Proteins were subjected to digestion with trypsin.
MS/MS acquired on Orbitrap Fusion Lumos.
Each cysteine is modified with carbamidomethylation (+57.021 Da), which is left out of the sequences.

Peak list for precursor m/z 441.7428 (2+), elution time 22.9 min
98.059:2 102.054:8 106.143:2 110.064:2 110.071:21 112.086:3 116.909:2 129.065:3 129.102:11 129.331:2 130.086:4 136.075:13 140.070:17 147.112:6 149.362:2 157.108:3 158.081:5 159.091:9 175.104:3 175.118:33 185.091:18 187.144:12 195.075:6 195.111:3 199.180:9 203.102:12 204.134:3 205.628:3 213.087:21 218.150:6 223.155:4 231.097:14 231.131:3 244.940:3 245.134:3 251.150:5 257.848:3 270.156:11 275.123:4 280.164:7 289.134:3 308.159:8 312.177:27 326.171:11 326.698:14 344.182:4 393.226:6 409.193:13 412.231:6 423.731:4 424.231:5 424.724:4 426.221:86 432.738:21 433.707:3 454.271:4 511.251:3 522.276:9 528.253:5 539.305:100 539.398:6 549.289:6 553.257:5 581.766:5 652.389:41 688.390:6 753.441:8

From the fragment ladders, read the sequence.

Neutral precursor mass: 881.471 Da, from m/z 441.7428 at charge 2+.

y series, C-terminal end first, starting from the mass of water plus a proton (19.018):
y1 175.118: +156.100 = R
y2 312.177: +137.059 = H
y3 426.221: +114.044 = N
y4 539.305: +113.084 = L/I
y5 652.389: +113.084 = L/I
y6 753.441: +101.052 = T
MH+ exceeds the last y ion by 129.04, corresponding to E

b series, reading in from the N-terminus, initial value a proton (1.007):
b2 231.097: +230.090 = a gap, perhaps E + T, or M + V
b3 344.182: +113.085 = L/I

We match the spectrum to ETIINHR, calculated mass 881.472 Da. The ladders do not distinguish L from I.

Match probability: 99%
Ion assignments: 175.118 is y1, 312.177 is y2, 426.221 is y3, 539.305 is y4, 270.156 is y4^2, 652.389 is y5, 326.698 is y5^2, 753.441 is y6, 231.097 is b2, 344.182 is b3, 157.108 is y1-H2O, 409.193 is y3-NH3, 522.276 is y4-NH3, 213.087 is b2-H2O, 326.171 is b3-H2O, 102.054 is a1, 203.102 is a2, 432.738 is precursor-H2O^2, 110.071 is Imm-H, 112.086 is Imm-R-NH3